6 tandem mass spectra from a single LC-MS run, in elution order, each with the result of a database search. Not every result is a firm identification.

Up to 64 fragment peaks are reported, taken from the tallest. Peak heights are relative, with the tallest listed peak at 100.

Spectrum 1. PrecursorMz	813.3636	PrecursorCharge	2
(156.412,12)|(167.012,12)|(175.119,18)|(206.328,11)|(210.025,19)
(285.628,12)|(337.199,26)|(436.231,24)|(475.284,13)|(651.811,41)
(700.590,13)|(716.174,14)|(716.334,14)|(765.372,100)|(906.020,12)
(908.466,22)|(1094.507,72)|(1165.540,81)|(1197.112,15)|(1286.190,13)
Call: no reliable match

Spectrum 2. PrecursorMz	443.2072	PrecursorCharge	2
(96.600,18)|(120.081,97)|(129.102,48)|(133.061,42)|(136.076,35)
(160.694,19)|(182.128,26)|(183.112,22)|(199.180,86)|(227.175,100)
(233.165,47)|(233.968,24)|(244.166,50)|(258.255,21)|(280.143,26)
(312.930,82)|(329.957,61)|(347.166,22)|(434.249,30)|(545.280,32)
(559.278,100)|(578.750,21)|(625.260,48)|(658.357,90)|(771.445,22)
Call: no reliable match

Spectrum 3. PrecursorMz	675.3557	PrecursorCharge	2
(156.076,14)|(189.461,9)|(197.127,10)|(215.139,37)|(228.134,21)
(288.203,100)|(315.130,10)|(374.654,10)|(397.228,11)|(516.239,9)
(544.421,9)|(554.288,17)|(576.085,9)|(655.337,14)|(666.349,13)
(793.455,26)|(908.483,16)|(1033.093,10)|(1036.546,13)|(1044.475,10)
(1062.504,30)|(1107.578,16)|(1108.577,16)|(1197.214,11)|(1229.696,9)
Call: EIAQDFK[Methyl]TDLR
Confidence: more likely than not
Lower-ranked matches: EIAQDFKTD[Methyl]LR (less likely)
What each peak is under the best match: {"215.139": "a2", "288.203": "y2", "315.130": "internal-AQD", "397.228": "y6++", "554.288": "y9++", "666.349": "p-H2O++", "793.455": "y6", "908.483": "y7", "1036.546": "y8", "1062.504": "b9", "1107.578": "y9", "1108.577": "y9 M+1"}

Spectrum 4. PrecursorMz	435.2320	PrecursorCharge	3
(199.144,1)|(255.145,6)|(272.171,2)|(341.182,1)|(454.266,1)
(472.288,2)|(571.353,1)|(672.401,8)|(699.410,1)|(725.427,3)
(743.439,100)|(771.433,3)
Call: unidentified

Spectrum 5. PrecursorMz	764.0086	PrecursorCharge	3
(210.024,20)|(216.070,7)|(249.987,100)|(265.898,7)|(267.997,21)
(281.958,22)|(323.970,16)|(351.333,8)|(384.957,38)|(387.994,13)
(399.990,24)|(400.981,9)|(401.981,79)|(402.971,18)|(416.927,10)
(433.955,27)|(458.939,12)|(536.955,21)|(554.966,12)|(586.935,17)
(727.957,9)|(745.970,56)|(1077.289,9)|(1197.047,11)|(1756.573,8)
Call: no reliable match

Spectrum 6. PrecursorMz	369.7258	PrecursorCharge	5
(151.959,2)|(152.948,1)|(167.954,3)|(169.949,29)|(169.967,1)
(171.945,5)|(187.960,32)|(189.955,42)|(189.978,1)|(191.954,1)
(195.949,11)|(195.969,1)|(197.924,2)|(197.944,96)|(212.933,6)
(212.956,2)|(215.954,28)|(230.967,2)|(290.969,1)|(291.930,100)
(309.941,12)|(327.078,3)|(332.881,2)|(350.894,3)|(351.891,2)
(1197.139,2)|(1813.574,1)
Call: no peptide assigned

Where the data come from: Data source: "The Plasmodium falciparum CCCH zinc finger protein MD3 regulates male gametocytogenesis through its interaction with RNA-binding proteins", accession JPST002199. The study asks how the CCCH zinc finger protein MD3 controls male gametocyte development in Plasmodium falciparum. Proximity labelling (BioID) of MD3 in gametocytes, followed by mass spectrometry of the biotinylated proteins, was used to map its interaction network. Sample details: organism: Plasmodium falciparum. Digestion: trypsin. For these spectra the fragmentation method was HCD.